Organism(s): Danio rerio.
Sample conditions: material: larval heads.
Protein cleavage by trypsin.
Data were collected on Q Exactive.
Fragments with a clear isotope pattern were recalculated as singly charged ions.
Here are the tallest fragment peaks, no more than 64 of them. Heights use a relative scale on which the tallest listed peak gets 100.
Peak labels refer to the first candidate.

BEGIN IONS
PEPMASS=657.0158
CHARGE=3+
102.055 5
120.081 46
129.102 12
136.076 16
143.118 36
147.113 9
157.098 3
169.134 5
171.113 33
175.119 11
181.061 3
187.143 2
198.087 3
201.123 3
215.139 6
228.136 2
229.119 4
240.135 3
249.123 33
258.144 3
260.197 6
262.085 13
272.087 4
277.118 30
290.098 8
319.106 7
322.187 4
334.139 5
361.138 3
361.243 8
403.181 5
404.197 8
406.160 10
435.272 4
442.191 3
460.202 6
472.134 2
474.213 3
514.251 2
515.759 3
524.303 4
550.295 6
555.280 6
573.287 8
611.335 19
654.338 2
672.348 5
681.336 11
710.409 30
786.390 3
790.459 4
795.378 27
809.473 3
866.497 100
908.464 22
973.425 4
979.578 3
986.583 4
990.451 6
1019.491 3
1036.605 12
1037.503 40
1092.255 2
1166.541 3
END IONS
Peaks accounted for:
y1-H2O: 129.102
immonium Y: 136.076
a2: 143.118
y1: 147.113
int(GV): 157.098
b2: 171.113
int(TL-CO): 187.143
int(DL-CO): 201.123
int(TL): 215.139
int(GIG): 228.136
int(DL): 229.119
b3-H2O: 240.135
b3: 258.144
y2: 260.197
int(NM[Oxidation]): 262.085
int(SSD-H2O): 272.087
int(SSD): 290.098
int(NM[Oxidation]G): 319.106
y3: 361.243
int(SSDL): 403.181
b5-H2O: 442.191
b5: 460.202
y4: 524.303
b6-H2O: 555.280
b6: 573.287
y5: 611.335
b7-H2O: 654.338
b7: 672.348
y6: 710.409
b8: 786.390
y7: 809.473
y8: 866.497
b10-NH3: 973.425
y9: 979.578
b10: 990.451
y10: 1036.605
Putative peptide: VASSDLVNM[Oxidation]GIGVVSYTLK
Posterior probability: 0.99
Lower-ranked matches: none
Molecular formula: C86H145N21O29S
Precursor mass error: +0.9 ppm
Species: Danio rerio
Measured neutral mass: 1968.026 Da
Stretches of unproven order: V1-A2, S4-D5